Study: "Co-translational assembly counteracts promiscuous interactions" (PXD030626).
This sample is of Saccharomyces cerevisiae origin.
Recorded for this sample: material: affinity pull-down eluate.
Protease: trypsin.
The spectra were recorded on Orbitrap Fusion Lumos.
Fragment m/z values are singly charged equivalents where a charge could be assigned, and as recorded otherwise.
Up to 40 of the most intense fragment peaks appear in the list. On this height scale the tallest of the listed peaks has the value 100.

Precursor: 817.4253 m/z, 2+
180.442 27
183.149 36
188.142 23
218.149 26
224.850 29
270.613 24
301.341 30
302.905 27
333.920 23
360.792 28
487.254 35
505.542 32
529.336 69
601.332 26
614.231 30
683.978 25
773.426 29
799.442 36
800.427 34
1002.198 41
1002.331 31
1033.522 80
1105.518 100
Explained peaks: 218.149 [y2]; 529.336 [y5]; 601.332 [b6]; 1033.522 [y9]; 1105.518 [b10]
Putative peptide: KGTNISPEYDPTLAK
Posterior probability: 0.60